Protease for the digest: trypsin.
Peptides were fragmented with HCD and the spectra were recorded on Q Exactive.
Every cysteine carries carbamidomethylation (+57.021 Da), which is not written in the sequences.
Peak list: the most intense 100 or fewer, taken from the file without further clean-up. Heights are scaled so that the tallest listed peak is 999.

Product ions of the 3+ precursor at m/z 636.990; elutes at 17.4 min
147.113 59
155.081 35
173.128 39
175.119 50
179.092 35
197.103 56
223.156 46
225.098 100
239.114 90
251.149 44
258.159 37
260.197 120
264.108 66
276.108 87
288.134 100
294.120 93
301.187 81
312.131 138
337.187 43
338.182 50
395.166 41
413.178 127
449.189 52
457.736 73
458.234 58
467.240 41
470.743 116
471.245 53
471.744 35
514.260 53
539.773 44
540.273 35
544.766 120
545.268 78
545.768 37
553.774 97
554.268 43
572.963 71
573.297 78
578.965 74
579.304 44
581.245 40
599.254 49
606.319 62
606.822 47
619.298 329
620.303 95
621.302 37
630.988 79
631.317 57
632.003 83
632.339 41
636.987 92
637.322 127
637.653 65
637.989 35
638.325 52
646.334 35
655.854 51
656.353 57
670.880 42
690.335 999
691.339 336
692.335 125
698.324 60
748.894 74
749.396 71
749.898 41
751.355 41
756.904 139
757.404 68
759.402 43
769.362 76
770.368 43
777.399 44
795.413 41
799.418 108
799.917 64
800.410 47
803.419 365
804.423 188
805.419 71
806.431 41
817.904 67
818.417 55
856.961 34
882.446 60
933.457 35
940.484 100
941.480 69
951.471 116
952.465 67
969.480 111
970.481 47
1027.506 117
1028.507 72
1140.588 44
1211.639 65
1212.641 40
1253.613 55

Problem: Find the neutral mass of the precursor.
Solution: Mass (neutral) 1907.948 Da, computed as (m/z − 1.00728) × 3.

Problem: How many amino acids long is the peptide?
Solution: 17 residues in total.

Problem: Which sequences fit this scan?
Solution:
1) SSHTWVALSHIAGLCNR (prob. 99%)

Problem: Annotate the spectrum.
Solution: y1 (175.119), HI-28 internal (223.156), y3^2 (225.098), HT internal (239.114), HI internal (251.149), TW internal (288.134), b3-18 (294.120), b3 (312.131), LSH internal (338.182), b4-18 (395.166), b4 (413.178), y3 (449.189), y8^2 (470.743), y8^2 M+1 (471.245), y8^2 M+2 (471.744), y9^2 (514.260), b10-18^2 (544.766), b10-18^2 M+1 (545.268), b10-18^2 M+2 (545.768), b10^2 (553.774), y15^3 (578.965), y15^3 M+1 (579.304), b5-18 (581.245), b5 (599.254), y11^2 (606.319), y11^2 M+1 (606.822), y5 (619.298), y5 M+1 (620.303), y5 M+2 (621.302), prec-18^3 (630.988), prec-18^3 M+1 (631.317), prec^3 (636.987), prec^3 M+1 (637.322), prec^3 M+2 (637.653), prec^3 M+3 (637.989), y12^2 (655.854), y12^2 M+1 (656.353), y6 (690.335), y6 M+1 (691.339), b6 (698.324), y13^2 (748.894), y13^2 M+1 (749.396), y13^2 M+2 (749.898), b7-18 (751.355), b7 (769.362), b7 M+1 (770.368), y14^2 (799.418), y14^2 M+1 (799.917), y7 (803.419), y7 M+1 (804.423), y7 M+2 (805.419), b8 (882.446), y8 (940.484), a9 (941.480), b9-18 (951.471), b9 (969.480), b9 M+1 (970.481), y9 (1027.506), y9 M+1 (1028.507), y10 (1140.588), y11 (1211.639), y11 M+1 (1212.641)